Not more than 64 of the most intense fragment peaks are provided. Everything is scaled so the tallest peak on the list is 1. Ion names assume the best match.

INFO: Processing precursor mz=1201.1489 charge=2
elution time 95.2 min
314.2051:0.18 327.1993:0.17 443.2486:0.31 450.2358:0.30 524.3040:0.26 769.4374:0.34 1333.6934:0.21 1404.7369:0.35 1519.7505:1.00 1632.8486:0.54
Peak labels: 450.24 y4, 1333.69 y12, 1404.74 y13 +A, 1519.75 y14 +D, 1632.85 y15 +I, 314.21 b3 +SLL, 443.25 b4 +E, 769.44 b7 +VNL, 524.30 b5-H2O, 327.20 internal VNL
Best candidate: SLLEVNLIDATELDNVLVTAMK (0.90)
Modifications: none
Chemical formula: C105H181N25O36S
Calculated mass: 2400.2822 Da
Mass error: +0.4 ppm
Matched intensity: 100%
Backbone bonds with an ion: 7 of 21
Source protein: General negative regulator of transcription subunit 1 (CDC39, P25655)
Taxon: Saccharomyces cerevisiae
Measured neutral mass: 2400.283 Da
Residues the ladder does not order: S1-L3, V5-L7, T11-V18, T19-K22

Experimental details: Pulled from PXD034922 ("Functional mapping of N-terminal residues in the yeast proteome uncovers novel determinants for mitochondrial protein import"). The sample comes from Saccharomyces cerevisiae. Digestion enzyme: trypsin. MS/MS on Q Exactive, fragmentation by HCD.